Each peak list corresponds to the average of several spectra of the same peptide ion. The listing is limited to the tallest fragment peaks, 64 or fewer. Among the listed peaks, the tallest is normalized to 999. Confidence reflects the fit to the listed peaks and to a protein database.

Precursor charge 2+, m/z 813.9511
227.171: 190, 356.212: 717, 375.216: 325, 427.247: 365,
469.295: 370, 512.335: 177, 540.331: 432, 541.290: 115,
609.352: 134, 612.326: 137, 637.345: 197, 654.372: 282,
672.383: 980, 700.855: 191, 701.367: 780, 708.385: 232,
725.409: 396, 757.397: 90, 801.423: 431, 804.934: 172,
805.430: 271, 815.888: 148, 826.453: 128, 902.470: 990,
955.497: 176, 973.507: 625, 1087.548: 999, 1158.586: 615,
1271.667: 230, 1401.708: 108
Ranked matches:
1) LLELANATEPTVLDK (prob. 99%)
Matched intensity: 87%
Residues whose order the peaks leave open: P10-V12, L13-K15
Peak annotations: y10 (1087.548); y8 (902.470); y6 (672.383); b3 (356.212); y9 (973.507); y11 (1158.586); b5 (540.331); y7 (801.423); b7 (725.409); b4 (469.295); internal-LELA (427.247); y3 (375.216); b6 (654.372); precursor-NH3++ (805.430); b7-NH3 (708.385); y12 (1271.667); b6-NH3 (637.345); y13++ (700.855); b2 (227.171); a5 (512.335); b9 (955.497); precursor-H2O++ (804.934); b8 (826.453); y14++ (757.397)

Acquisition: Taxon: Zea mays. Fragmentation was done with CID.